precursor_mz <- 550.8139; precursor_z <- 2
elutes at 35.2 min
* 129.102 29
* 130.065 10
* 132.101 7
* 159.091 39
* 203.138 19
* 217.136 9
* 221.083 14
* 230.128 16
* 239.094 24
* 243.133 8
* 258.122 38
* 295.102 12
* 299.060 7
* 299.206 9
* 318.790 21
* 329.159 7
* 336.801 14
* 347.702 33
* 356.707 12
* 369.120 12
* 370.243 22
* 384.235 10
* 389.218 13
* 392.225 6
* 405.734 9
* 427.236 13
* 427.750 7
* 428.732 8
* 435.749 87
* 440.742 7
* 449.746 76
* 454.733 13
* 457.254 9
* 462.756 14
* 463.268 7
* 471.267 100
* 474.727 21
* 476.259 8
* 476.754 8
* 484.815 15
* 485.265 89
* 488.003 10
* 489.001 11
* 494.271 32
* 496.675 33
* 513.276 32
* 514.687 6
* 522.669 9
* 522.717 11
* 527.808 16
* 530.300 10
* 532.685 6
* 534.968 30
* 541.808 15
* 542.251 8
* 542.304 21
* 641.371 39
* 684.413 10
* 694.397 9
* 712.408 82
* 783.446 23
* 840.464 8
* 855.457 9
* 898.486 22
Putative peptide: RQVEKAWAL - 99%
Elemental formula: C50H81N15O13 | Calculated monoisotopic mass: 1099.6138 Da | Explained intensity: 47% | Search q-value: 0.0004 | Source protein: Bifunctional coenzyme A synthase (COASY, Q13057) | Measured neutral mass: 1099.613 Da
Ions assigned: 485.27 b8++; 712.41 b6; 449.75 b7++; 641.37 b5; 159.09 W immonium; 258.12 int AW; 347.70 b6-H2O++; 513.28 b4; 898.49 b7; 542.30 parent-NH3++; 203.14 y2; 230.13 int AW-CO; 541.81 parent-H2O++; 389.22 y3; 356.71 b6++; 684.41 a6; 384.24 b3; 457.25 int KAWA; 694.40 b6-H2O; 476.75 b8-NH3++; 476.26 b8-H2O++; 132.10 y1; 440.74 b7-H2O++; 329.16 int AWA

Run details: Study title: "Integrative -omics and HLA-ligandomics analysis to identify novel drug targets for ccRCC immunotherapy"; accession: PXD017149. The analysed material came from Homo sapiens. HLA class I (W6/32) and class II (Tü39, L243) peptide complexes immunoaffinity purified from tissue; peptides analysed by reversed-phase nanoLC-MS/MS on LTQ Orbitrap, five technical replicates per sample; Proteome Discoverer search, unspecific cleavage, 5% FDR. Protease digestion: not performed. Setup: LTQ Orbitrap, HCD.